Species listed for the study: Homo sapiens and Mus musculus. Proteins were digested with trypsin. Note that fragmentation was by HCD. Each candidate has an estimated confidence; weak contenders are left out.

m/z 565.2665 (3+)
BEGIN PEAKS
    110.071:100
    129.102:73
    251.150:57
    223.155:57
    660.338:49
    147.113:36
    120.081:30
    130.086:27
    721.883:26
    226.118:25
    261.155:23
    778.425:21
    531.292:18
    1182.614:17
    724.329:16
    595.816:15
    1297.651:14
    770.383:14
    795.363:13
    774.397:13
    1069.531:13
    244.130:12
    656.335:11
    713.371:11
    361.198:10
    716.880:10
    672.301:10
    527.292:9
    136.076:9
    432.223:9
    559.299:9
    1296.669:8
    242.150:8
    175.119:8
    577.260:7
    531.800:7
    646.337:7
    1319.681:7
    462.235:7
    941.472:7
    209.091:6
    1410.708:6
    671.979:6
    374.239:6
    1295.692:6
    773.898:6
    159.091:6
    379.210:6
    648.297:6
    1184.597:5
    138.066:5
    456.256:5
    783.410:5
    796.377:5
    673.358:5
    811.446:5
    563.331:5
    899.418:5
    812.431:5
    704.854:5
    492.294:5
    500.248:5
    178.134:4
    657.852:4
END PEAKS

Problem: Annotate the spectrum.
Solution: 120.08: Imm-F, 129.10: y1-18, 130.09: y1-17, 147.11: y1, 159.09: Imm-W, 456.26: b4, 462.24: y3, 527.29: b5, 577.26: y4, 656.34: b6, 724.33: y5, 770.38: b7, 795.36: y6, 899.42: b8

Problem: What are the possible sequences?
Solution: ERGIAENEAFDWEK (0.99)

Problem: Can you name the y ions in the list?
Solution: y1, y3, y4, y5 and y6.

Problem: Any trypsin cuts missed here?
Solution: Total missed: 1 (after R2).